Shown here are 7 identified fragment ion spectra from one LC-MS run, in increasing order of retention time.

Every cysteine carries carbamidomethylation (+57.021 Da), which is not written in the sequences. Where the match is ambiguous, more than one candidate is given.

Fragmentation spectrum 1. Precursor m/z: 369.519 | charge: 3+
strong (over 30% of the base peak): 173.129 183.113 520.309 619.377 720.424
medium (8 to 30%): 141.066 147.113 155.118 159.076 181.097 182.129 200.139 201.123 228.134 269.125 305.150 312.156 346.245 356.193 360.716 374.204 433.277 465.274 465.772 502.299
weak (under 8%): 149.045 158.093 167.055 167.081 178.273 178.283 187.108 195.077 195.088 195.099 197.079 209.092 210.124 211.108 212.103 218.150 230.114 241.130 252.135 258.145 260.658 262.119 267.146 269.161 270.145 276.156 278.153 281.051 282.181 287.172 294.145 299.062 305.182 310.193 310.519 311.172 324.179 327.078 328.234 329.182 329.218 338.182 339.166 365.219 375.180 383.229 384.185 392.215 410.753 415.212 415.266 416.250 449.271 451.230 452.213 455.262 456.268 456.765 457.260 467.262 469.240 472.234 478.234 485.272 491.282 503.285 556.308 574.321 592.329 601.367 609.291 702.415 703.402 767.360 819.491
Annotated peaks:
y1	147.113
y2	278.153
y3	415.212
y4	472.234
y5	609.291
y5^2	305.150
y7	767.360
y7^2	384.185
y7-18^2	375.180
b2-18	209.092
ID: EPLGTHGHMK (confidence 90%)
PTMs: none
Backbone bonds with an ion: 6 of 9
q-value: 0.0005

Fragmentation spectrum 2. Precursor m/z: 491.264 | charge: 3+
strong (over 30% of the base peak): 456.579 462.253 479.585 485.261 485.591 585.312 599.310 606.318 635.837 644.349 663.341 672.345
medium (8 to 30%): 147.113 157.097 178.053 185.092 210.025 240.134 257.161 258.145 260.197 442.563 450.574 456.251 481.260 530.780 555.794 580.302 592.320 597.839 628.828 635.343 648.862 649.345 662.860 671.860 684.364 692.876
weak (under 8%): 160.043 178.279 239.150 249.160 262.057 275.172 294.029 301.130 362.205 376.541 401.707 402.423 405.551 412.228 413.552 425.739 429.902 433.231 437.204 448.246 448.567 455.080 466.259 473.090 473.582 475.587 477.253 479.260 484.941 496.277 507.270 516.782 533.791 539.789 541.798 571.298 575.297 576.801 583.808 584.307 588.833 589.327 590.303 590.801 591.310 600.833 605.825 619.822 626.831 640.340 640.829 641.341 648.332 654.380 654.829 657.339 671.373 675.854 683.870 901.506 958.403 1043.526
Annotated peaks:
y1	147.113
y2	275.172
y3	412.228
y9^2	600.833
y10^2	644.349
y10^3	429.902
y11^2	692.876
y11^3	462.253
b2	185.092
b5	575.297
b8^2	466.259
b9^2	530.780
b10^2	599.310
b11^2	663.341
y2-18	257.161
y2-17	258.145
y9-17^2	592.320
y10-18^2	635.343
y10-17^2	635.837
y11-18^2	683.870
y11-17^2	684.364
b9-17	1043.526
b10-18^2	590.303
b10-17^2	590.801
b11-17^2	654.829
a2	157.097
parent-18^3	485.261
parent-17^3	485.591
ID: SPSFRSIREHQK (confidence 99%)
PTMs: none
Backbone bonds with an ion: 8 of 11
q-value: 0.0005
Organism: Homo sapiens

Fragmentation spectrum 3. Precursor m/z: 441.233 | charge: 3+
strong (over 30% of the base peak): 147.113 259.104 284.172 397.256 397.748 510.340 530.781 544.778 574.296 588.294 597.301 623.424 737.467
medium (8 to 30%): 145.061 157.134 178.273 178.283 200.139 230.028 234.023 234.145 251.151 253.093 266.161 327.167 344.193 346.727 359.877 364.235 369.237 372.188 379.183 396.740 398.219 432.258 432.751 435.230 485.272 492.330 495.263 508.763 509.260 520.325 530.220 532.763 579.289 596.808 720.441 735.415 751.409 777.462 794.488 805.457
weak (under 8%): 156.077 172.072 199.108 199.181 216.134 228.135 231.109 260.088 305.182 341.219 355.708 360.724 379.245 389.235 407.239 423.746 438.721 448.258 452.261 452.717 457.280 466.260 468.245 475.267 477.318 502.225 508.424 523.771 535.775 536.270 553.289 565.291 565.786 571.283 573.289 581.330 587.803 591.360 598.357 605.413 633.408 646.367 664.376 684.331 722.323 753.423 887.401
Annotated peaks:
y1	147.113
y2	234.145
y3	305.182
y7^2	396.740
y9^3	359.877
y10^3	398.219
b4	530.220
b6^2	379.183
b7^2	452.717
b8^2	509.260
b9^2	544.778
b10^2	588.294
y2-18	216.134
y8-18^2	452.261
b7-17	887.401
b9-18^2	535.775
b9-17^2	536.270
b10-18^2	579.289
a4	502.225
parent-18^3	435.230
ID: EDREARFLASK (confidence 99%)
PTMs: none
Backbone bonds with an ion: 8 of 10
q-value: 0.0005
Further peaks fit a co-eluting peptide: SGNILLHK/2 at m/z 441.26, with b2 145.061, b3 259.104, y2 284.172, b4 372.188, y3 397.256, b5 485.272, y4 510.340, b6 598.357, y5 623.424, b7 735.415, y6 737.467, y7 794.488

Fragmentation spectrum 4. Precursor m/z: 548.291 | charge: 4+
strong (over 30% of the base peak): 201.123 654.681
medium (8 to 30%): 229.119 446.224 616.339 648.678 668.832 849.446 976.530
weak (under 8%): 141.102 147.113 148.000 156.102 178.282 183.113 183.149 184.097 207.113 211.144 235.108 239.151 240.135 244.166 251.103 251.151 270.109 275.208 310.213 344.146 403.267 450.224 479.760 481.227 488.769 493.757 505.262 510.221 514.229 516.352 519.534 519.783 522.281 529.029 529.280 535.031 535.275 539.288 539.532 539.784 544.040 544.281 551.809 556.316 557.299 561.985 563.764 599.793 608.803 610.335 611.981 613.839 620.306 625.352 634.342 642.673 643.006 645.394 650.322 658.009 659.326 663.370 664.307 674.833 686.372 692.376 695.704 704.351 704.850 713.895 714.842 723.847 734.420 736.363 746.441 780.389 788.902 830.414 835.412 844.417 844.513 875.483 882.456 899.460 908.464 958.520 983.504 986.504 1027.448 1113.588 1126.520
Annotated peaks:
y1	147.113
y2	275.208
y3	403.267
y4	516.352
y5	645.394
y6	746.441
y7	875.483
y8	976.530
y8^2	488.769
y9	1113.588
y9^2	557.299
y10^2	613.839
y11^2	663.370
y12^2	713.895
y14^3	561.985
y15^3	616.339
y16^3	654.681
y17^3	692.376
y17^4	519.534
b2	229.119
b3	344.146
b9^2	539.288
y8-18	958.520
y8-18^2	479.760
a2	201.123
parent-17^4	544.040
int(LH)	251.151
y17^4 M+1	519.783
ID: DLDYTRTVLHTETEIQKK (confidence 99%)
PTMs: none
Backbone bonds with an ion: 16 of 17
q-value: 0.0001

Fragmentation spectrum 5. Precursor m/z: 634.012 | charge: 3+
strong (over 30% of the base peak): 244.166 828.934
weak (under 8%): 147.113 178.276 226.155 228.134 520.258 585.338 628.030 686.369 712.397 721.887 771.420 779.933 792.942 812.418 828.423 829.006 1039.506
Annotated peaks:
y1	147.113
y2	244.166
b12^2	686.369
b13^2	721.887
b14^2	771.420
b15^2	828.934
y2-18	226.155
b7-17	812.418
ID: SGCRRIVPGQFLAVDPK (confidence 90%)
PTMs: only the fixed ones
Backbone bonds with an ion: 5 of 16
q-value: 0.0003

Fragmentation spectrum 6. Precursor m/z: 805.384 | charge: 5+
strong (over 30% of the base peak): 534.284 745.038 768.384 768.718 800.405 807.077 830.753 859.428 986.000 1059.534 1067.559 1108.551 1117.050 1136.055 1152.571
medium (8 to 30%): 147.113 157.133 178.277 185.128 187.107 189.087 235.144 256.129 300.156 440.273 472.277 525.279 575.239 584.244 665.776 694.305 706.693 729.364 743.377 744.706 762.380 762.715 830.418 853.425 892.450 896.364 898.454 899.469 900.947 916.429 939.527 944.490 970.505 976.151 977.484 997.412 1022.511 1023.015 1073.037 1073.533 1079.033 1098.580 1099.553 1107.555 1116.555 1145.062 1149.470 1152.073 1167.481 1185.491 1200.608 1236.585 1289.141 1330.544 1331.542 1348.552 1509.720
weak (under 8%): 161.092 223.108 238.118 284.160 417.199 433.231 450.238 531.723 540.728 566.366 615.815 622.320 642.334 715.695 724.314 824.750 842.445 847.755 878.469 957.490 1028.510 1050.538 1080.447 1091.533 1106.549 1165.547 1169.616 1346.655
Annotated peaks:
y1	147.113
y3	440.273
y5	642.334
y6	729.364
y7	842.445
y8	899.469
y8^2	450.238
y9	970.505
y10	1067.559
y10^2	534.284
y11^2	615.815
y14^2	743.377
y19^2	1022.511
y20^2	1073.037
y20^3	715.695
y21^2	1116.555
y21^3	744.706
y22^2	1152.073
y22^3	768.384
y24^3	830.418
y25^3	859.428
y26^3	892.450
b2	189.087
b4	417.199
b6	694.305
b8	896.364
b9	997.412
b11	1185.491
b12	1348.552
y10-17	1050.538
y10-18^2	525.279
y21-18^2	1107.555
b3-18	284.160
b10-18	1080.447
b11-18	1167.481
b12-18	1330.544
a2	161.092
int(PSA-18)	238.118
int(PSA)	256.129
y21^3 M+1	745.038
y22^3 M+1	768.718
y24^3 M+1	830.753
y19^2 M+1	1023.015
y20^2 M+1	1073.533
y22^2 M+1	1152.571
b12-18 M+1	1331.542
ID: TSLDNYSDTTSYVSSVASTSSDRIPSAYPAGLSSDRHK (confidence 99%)
PTMs: none
Backbone bonds with an ion: 23 of 37
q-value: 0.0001
Organism: Homo sapiens

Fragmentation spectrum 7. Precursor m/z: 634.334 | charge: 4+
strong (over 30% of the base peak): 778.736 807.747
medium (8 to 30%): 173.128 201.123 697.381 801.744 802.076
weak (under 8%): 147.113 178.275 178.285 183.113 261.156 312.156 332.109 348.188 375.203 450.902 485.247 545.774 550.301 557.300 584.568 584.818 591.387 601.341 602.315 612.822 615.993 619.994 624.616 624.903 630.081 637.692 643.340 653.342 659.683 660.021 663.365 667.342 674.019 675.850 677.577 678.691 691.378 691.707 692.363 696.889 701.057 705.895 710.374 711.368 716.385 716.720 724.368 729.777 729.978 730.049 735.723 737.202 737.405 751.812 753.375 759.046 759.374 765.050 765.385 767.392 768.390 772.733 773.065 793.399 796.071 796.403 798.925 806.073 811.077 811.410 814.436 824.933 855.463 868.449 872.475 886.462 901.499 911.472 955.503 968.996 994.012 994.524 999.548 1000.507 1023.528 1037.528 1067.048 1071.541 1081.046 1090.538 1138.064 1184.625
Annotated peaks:
y1	147.113
y2	261.156
y3	348.188
y4	485.247
y9	1090.538
y9^2	545.774
y10^2	602.315
y11^2	675.850
y11^3	450.902
y12^2	711.368
y13^2	768.390
y14^2	824.933
y17^3	659.683
y18^3	697.381
y19^3	735.723
y20^3	778.736
y21^3	807.747
b2	201.123
b8	886.462
b9	999.548
b10^2	557.300
b11	1184.625
y11-17^2	667.342
b2-18	183.113
b3-18	312.156
b8-18	868.449
a2	173.128
parent-17^4	630.081
int(SED)	332.109
y17^3 M+1	660.021
ID: ISEDLRATLNAFLYRTGQHSNK (confidence 99%)
PTMs: none
Backbone bonds with an ion: 15 of 21
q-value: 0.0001

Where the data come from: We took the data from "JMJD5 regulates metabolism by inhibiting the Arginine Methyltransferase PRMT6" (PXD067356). Organisms in this study: Homo sapiens and Mus musculus. Enzyme: trypsin. Peptides were fragmented with HCD and the spectra were recorded on Orbitrap Fusion Lumos.